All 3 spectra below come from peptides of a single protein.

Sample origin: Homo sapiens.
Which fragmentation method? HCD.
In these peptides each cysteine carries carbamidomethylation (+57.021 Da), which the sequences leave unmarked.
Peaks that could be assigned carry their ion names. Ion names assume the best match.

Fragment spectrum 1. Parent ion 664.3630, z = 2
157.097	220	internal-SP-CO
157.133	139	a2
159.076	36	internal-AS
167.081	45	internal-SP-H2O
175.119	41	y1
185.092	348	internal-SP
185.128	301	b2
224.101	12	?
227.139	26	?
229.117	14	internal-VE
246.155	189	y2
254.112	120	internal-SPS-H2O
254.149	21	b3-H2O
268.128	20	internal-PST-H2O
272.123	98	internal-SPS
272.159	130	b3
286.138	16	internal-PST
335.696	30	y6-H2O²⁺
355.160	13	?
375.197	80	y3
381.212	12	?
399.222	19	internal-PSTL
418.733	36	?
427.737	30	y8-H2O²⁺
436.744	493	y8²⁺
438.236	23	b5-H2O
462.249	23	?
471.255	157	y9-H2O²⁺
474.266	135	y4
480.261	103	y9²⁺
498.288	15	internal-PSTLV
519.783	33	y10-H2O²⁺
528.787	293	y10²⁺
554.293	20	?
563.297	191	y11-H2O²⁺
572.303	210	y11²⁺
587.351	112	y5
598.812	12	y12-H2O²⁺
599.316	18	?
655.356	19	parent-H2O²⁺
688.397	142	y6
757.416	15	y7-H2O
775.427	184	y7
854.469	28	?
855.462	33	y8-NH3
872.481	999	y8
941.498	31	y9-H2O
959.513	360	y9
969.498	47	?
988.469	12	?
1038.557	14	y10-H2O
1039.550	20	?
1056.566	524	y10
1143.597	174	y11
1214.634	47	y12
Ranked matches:
1. LASPSPSTLVEAR (very strong, 99%)

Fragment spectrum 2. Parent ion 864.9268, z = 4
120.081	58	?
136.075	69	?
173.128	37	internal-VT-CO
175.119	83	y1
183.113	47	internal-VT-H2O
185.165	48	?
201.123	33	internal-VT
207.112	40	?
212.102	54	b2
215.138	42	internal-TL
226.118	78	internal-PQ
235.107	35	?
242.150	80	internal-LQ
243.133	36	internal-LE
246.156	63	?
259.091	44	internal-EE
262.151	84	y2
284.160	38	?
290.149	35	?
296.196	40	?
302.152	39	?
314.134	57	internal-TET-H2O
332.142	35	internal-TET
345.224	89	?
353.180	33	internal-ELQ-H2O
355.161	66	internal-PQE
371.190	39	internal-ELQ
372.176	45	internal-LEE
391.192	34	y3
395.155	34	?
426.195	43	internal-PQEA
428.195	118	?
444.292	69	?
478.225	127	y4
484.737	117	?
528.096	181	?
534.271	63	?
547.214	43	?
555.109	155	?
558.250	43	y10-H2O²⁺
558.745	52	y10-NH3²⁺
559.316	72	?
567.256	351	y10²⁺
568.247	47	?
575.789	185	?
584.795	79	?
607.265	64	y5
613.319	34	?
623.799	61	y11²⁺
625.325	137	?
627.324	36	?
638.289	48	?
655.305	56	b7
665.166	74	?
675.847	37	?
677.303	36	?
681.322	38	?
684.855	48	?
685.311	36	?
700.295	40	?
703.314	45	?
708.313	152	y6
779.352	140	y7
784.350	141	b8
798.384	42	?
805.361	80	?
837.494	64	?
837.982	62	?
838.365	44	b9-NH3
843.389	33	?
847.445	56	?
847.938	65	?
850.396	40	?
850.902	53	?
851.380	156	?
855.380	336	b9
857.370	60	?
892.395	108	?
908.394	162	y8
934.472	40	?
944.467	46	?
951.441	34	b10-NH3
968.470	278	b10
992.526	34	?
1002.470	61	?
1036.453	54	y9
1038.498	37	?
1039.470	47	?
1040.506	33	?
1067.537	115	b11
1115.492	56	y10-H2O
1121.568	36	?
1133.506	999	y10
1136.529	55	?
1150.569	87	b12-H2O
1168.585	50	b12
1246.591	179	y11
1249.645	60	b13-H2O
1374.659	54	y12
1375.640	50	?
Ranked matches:
1. NPASDGLEAIVTVTETLEELQLPQEATESESR (very strong, 99%)

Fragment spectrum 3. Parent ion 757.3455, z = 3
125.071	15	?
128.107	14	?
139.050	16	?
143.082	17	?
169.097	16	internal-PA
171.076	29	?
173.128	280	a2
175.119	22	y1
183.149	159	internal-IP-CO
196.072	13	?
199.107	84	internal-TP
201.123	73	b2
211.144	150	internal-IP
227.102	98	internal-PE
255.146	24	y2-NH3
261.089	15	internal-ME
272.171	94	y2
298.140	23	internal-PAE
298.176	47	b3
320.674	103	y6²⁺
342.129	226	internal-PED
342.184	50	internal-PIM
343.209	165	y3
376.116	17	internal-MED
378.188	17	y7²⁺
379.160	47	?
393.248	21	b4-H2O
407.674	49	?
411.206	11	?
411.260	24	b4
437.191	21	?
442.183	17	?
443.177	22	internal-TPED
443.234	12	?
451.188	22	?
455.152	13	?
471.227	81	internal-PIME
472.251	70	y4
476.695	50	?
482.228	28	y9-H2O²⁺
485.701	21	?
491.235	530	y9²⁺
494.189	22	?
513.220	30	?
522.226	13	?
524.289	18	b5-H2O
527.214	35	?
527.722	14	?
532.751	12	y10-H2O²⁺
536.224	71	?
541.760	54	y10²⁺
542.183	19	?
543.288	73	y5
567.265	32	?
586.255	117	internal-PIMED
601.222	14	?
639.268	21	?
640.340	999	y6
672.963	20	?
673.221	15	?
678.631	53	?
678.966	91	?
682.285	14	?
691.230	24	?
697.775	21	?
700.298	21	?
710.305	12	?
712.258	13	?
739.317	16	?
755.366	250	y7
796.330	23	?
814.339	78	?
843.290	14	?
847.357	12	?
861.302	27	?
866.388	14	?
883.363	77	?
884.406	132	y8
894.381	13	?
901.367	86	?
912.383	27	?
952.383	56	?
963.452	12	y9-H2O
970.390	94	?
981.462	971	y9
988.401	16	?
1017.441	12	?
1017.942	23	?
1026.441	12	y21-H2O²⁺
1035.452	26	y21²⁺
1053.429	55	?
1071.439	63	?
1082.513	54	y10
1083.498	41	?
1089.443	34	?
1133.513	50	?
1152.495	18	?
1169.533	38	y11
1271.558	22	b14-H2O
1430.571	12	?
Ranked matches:
1. SIPIMEDGGGGSSTPEDPAEAPR (very strong, 99%)

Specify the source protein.
Brevican core protein (BCAN, Q96GW7).

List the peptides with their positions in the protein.
NPASDGLEAIVTVTETLEELQLPQEATESESR (371-402), SIPIMEDGGGGSSTPEDPAEAPR (407-429), LASPSPSTLVEAR (551-563).

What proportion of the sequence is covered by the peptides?
Residue count: 68 covered of 911 total (7%).